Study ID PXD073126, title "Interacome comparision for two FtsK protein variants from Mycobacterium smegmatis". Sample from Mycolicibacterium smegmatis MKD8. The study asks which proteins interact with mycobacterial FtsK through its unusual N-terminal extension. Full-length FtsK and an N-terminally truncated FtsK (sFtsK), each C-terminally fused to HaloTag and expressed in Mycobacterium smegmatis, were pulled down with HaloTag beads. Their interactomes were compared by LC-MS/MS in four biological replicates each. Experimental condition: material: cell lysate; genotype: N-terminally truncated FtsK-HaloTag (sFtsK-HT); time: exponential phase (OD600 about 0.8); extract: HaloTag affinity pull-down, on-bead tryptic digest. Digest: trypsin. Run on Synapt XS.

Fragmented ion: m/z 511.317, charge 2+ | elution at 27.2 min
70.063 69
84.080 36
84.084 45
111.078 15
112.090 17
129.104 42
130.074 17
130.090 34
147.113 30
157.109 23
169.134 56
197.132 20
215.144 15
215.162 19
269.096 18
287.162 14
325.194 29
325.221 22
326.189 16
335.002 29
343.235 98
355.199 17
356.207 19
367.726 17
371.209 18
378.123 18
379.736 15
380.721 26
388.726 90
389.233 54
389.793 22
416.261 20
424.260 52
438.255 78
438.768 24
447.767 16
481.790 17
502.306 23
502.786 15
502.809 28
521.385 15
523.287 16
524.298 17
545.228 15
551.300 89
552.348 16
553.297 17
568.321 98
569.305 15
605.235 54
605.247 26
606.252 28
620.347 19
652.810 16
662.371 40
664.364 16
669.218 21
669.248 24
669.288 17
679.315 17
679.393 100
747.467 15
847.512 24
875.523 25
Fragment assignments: y(1) +K at 147.113, y(3) +PV at 343.235, b(3) +RPA at 325.194, b(5) +PE at 551.300, b(6) +K at 679.393, b(7)^2+ +P at 388.726, b(8) +V at 875.523, b(8)^2+ at 438.255, y(1)-H2O at 129.104, y(8)-H2O at 847.512, y(8)-H2O^2+ at 424.260, b(6)-NH3 at 662.371, precursor-H2O^2+ at 502.306, int. PEK at 355.199, int. PAPEK at 523.287, int. PAPEKP at 620.347, imm. P at 70.063, precursor-H2O^2+ isotope at 502.809
Top candidate: RPAPEKPVK
Probability: 90%
Theoretical neutral mass: 1020.6080 Da | Share of listed intensity explained: 44% | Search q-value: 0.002 | From protein: Small ribosomal subunit protein bS18B (rpsR2, A0R7F7) | Taxon: Mycolicibacterium smegmatis | Observed mass: 1020.619 Da | Residues whose order the peaks leave open: R1-A3, P4-E5